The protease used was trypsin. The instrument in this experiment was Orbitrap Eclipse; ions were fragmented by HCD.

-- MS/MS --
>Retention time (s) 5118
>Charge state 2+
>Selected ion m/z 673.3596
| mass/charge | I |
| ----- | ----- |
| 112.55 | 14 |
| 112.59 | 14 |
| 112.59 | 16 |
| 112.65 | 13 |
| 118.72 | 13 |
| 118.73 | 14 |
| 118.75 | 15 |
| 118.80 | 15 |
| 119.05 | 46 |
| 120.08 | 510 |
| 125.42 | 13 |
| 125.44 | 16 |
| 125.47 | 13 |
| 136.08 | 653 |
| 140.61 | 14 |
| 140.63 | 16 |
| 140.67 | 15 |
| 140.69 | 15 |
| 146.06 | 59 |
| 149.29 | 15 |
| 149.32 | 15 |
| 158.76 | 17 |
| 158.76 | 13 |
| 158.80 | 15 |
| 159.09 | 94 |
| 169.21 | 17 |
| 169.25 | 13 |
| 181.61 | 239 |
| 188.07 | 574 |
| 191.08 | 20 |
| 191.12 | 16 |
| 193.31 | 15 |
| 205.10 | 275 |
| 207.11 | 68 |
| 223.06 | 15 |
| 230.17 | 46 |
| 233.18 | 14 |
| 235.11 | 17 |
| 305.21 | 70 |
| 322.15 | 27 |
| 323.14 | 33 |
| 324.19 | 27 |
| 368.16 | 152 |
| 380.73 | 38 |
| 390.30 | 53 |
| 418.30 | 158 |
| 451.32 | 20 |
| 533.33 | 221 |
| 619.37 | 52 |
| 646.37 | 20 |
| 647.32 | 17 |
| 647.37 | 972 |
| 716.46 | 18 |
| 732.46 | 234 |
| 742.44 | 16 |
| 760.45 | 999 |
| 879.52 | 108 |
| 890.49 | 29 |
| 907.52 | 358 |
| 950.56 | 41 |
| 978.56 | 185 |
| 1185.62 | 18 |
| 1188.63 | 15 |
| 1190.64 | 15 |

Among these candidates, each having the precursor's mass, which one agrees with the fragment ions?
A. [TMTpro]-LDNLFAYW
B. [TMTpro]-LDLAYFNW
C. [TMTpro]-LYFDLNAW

A; [TMTpro]-LDNLFAYW.

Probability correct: 0.99
Assignments: y(1) (205.10), y(2) (368.16), b(1) (418.30), b(2) (533.33), b(3) (647.37), b(4) (760.45), b(5) (907.52), b(6) (978.56), b(4)-H2O (742.44), b(5)-NH3 (890.49), a(1) (390.30), a(3) (619.37), a(4) (732.46), a(5) (879.52), a(6) (950.56), internal AY-CO (207.11), internal AY (235.11), imm. F (120.08), imm. Y (136.08), imm. W (159.09), tag ion (305.21)